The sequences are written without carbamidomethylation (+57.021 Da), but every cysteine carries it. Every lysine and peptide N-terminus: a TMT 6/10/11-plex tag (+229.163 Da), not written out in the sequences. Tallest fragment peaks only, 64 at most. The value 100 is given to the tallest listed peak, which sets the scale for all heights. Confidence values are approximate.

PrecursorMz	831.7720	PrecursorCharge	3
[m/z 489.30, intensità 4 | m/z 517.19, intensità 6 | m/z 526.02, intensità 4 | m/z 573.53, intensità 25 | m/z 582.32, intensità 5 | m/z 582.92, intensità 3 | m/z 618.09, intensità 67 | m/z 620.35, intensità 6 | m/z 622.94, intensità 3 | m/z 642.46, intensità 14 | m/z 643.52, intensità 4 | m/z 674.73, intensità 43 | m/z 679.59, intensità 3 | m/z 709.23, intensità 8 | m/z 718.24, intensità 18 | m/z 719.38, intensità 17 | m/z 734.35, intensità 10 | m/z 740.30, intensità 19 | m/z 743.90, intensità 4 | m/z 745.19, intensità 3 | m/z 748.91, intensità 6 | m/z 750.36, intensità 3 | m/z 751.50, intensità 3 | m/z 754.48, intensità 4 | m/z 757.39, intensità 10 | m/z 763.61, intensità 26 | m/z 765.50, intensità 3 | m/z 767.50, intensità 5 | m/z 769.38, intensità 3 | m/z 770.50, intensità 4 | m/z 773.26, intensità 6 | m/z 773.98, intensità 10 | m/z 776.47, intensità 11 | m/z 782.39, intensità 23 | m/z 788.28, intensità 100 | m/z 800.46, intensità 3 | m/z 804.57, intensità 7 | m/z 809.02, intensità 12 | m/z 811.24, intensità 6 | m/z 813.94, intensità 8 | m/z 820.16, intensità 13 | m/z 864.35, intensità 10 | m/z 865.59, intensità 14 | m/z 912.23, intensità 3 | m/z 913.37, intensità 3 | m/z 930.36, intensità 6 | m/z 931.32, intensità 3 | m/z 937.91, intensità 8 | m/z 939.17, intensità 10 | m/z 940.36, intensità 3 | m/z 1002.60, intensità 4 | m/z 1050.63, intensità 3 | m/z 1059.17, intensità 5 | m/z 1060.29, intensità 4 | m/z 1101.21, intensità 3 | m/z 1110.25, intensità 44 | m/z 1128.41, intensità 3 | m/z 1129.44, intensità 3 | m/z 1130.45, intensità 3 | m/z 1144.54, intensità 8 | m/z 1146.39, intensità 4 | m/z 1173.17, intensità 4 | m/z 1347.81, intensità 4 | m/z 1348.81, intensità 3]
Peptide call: no confident match
Neutral mass: 2492.294 Da

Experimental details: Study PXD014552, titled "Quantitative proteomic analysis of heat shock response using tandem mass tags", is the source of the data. The sample material stems from Saccharomyces cerevisiae. Experimental condition: run type: fraction series; method: TMT 2-plex, multinotch SPS-MS3, Orbitrap Fusion; fraction: super-fraction 11. Fragment m/z values are accurate only to about 0.5.